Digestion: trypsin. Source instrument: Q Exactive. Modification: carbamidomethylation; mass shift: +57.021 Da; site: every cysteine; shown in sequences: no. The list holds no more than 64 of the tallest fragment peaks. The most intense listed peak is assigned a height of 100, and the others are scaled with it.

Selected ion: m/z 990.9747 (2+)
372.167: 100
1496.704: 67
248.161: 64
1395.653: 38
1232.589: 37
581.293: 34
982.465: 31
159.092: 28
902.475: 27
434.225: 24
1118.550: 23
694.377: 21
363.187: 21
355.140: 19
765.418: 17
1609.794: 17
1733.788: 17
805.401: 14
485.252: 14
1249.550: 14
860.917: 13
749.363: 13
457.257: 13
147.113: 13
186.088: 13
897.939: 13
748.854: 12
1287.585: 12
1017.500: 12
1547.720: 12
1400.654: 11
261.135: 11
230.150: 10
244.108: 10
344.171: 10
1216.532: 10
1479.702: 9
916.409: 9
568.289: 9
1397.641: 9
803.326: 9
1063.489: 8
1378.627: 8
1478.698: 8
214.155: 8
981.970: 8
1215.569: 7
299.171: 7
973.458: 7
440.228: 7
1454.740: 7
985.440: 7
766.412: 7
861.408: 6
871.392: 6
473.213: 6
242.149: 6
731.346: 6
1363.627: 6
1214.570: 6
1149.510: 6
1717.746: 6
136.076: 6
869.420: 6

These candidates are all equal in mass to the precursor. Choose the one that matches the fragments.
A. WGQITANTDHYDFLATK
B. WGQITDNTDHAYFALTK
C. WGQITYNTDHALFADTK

C

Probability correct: 0.99
Matched peaks: imm(Y) at 136.076, y1 at 147.113, imm(W) at 159.092, int(GQ) at 186.088, int(QI-CO) at 214.155, y2-H2O at 230.150, int(QI) at 242.149, b2 at 244.108, y2 at 248.161, int(GQI) at 299.171, a3 at 344.171, b3-NH3 at 355.140, y3 at 363.187, b3 at 372.167, y4 at 434.225, a4 at 457.257, b4 at 485.252, b5-H2O at 568.289, y5 at 581.293, y6 at 694.377, b6-H2O at 731.346, y13 2+ at 748.854, b6 at 749.363, y7 at 765.418, y14 2+ at 805.401, y15-NH3 2+ at 860.917, y15 2+ at 869.420, y16 2+ at 897.939, y8 at 902.475, prec-H2O 2+ at 981.970, prec-NH3 2+ at 982.465, y9 at 1017.500, y10 at 1118.550, y11-H2O at 1214.570, y11-NH3 at 1215.569, b10 at 1216.532, y11 at 1232.589, b11 at 1287.585, y12-NH3 at 1378.627, y12 at 1395.653, b12 at 1400.654, y13-H2O at 1478.698, y13-H2O M+1 at 1479.702, y13 at 1496.704, b13 at 1547.720, y14 at 1609.794, b15 at 1733.788